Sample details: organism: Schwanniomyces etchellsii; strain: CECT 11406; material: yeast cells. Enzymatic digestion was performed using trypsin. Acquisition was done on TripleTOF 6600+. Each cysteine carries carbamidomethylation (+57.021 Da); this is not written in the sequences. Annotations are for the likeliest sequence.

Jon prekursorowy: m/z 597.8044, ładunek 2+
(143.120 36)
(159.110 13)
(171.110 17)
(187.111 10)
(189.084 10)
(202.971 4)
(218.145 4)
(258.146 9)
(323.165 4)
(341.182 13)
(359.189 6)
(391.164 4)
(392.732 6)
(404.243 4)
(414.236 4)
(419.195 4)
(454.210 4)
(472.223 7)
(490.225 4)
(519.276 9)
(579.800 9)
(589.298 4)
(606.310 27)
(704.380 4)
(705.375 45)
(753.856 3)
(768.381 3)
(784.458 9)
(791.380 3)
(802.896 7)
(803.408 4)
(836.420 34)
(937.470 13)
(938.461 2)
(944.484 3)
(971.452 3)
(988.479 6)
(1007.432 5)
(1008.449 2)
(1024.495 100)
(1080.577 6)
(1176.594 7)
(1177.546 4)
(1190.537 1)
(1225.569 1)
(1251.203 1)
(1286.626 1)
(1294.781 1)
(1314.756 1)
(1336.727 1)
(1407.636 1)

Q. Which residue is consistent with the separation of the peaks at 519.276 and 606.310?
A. Taking the difference yields 87.034, in agreement with serine (S), residue mass 87.032.

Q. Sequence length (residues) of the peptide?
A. Number of residues: 12.

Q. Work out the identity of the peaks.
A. 143.120 (a2+) | 171.110 (b2+) | 258.146 (b3+) | 341.182 (b4-H2O+) | 359.189 (b4+) | 404.243 (y4+) | 419.195 (int VSTM) | 472.223 (b5-H2O+) | 490.225 (b5+) | 519.276 (y5+) | 589.298 (b6+) | 606.310 (y6+) | 705.375 (y7+) | 836.420 (y8+) | 937.470 (y9+) | 1024.495 (y10+)

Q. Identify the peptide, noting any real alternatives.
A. AVSTMVSDSVAK (very high)